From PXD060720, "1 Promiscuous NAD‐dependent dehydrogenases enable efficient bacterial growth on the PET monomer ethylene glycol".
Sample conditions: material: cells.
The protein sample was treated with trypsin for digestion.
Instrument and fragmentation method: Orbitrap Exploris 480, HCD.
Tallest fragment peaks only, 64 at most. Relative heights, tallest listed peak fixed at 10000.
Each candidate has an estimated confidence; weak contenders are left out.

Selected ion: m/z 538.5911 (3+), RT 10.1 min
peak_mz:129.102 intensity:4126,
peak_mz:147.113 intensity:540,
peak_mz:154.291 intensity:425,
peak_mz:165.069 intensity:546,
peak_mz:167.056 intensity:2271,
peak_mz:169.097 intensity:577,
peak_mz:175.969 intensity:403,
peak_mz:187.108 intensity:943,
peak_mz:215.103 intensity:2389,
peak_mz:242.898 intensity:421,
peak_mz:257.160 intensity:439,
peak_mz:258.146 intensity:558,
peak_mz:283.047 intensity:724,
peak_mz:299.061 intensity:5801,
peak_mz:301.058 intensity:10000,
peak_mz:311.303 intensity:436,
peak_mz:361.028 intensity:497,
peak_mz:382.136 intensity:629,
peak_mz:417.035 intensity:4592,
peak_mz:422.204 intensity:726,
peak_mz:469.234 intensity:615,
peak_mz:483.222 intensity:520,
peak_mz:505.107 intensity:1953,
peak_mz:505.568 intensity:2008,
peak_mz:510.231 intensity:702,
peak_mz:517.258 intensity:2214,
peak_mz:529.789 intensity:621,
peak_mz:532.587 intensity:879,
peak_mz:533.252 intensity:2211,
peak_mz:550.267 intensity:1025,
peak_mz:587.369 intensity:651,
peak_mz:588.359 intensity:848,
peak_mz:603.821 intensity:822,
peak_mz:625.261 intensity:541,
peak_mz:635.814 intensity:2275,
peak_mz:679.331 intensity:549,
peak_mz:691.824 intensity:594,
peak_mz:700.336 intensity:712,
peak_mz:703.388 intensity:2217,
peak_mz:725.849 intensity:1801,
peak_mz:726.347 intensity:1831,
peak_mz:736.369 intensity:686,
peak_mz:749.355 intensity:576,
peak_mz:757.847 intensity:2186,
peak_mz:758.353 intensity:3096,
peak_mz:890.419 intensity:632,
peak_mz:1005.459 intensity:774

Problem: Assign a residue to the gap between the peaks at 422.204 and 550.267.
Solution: The step is 128.063; glutamine (Q) has residue mass 128.059 and matches it.

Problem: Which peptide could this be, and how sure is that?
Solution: VDEHKDGPSVQM[+15.9949]QK
Estimated probability: 99%

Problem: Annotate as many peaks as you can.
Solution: y_1-H2O (129.10), y_1 (147.11), a_2 (187.11), b_2 (215.10), y_2-H2O (257.16), y_2-NH3 (258.15), int. DEH (382.14), y_3 (422.20), b_9 2+ (483.22), y_13 3+ (505.57), int. DEHK (510.23), prec-CH4SO 3+ (517.26), prec-H2O 3+ (532.59), y_4 (550.27), y_11 2+ (635.81), y_12-NH3 2+ (691.82), y_12 2+ (700.34), y_13-CH4SO 2+ (725.85), y_13-CH4SO 2+ isotope (726.35), y_6 (736.37), y_13 2+ (757.85), y_13 2+ isotope (758.35), y_9 (1005.46)